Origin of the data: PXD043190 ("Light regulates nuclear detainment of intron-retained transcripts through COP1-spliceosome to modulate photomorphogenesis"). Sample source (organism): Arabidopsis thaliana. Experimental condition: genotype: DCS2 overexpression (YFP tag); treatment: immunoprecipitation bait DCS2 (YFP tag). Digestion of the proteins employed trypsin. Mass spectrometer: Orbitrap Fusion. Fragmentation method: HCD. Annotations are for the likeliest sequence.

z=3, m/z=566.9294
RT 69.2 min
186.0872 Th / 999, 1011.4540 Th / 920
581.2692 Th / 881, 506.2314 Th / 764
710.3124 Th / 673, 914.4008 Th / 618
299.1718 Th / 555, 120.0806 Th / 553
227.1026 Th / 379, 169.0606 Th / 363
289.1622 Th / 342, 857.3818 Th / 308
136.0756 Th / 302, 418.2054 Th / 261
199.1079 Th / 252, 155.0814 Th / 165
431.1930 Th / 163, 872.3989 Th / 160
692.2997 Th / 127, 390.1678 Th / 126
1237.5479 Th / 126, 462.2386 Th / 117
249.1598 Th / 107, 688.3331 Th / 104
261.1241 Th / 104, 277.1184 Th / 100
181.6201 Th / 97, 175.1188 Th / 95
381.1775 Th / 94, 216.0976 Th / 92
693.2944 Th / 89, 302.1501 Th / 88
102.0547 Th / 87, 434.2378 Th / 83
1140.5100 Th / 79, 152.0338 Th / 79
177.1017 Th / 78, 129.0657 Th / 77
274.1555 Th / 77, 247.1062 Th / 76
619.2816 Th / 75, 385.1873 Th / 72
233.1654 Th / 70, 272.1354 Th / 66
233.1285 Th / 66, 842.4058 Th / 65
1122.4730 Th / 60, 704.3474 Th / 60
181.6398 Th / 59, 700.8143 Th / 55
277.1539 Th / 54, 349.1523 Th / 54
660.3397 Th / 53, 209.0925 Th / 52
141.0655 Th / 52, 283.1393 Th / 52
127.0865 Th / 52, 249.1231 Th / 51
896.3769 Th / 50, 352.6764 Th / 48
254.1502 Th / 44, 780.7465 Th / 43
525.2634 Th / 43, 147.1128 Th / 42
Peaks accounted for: y1 +R (175.1188), y2 +N (289.1622), y3 +E (418.2054), y4 +Y (581.2692), y5 +E (710.3124), y6 +F (857.3818), y7 +G (914.4008), y8 +P (1011.4540), y8++ (506.2314), y9 +E (1140.5100), y10 +P (1237.5479), y10++ (619.2816), y11++ +Y (700.8143), b2 +GQ (186.0872), b3 +I (299.1718), b4 +Y (462.2386), b6 +PE (688.3331), b8 +PG (842.4058), y2-NH3 (272.1354), y5-H2O (692.2997), b2-NH3 (169.0606), a4 (434.2378), a6 (660.3397), int(PG-CO) (127.0865), int(PG) (155.0814), int(PE-CO) (199.1079), int(PE-H2O) (209.0925), int(PE) (227.1026), int(YP-CO) (233.1285), int(FE-CO) (249.1231), int(IY-CO) (249.1598), int(YP) (261.1241), int(FE) (277.1184), int(IY) (277.1539), int(PGF) (302.1501), int(PEPG) (381.1775), int(YPE) (390.1678), int(EPGF) (431.1930), E immonium (102.0547), F immonium (120.0806), Y immonium (136.0756)
Suggested sequence: GQIYPEPGFEYENR (very strong)
Elemental formula: C77H107N19O25 | Precursor mass error: -1.3 ppm | Backbone bonds with an ion: 12 of 13 | Observed mass: 1697.766 Da | Order not shown by the fragments: G1-Q2